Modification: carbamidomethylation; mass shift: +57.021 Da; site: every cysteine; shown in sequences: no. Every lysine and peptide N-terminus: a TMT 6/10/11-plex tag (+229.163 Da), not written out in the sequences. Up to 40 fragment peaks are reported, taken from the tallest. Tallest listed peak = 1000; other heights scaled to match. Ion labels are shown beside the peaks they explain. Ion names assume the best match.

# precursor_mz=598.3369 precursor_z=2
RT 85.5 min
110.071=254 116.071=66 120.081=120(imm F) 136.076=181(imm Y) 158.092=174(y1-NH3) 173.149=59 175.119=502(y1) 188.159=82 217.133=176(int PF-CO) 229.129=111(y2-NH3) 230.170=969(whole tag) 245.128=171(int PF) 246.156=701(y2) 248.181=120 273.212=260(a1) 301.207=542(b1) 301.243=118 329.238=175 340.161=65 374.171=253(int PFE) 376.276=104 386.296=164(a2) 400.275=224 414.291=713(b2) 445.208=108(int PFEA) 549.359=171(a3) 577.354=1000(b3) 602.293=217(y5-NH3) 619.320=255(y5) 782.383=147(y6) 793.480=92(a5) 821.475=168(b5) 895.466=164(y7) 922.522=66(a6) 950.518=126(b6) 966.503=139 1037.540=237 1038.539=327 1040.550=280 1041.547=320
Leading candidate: ALYPFEAR (very strong, 99%)
Chemical formula: C54[13C]4H87N12[15N]O14
Calculated mass: 1194.6600 Da
Explained intensity: 75%
Bonds covered: 6 of 7
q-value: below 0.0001
Observed mass: 1194.659 Da

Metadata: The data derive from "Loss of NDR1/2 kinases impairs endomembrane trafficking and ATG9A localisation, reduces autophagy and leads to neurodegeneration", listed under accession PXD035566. Organism: Mus musculus. Recorded for this sample: strain: C57BL/6J background; material: hippocampus; time: postnatal day 20; extract: total proteome (phospho-enrichment flow-through), high-pH reversed-phase fraction; tmt mix: 5 control and 5 Ndr1/2 double knockout hippocampi; fraction: high-pH fraction 4. Peptides were generated by digestion with trypsin. The fragmentation method was HCD, and the measurements were made on Orbitrap Eclipse.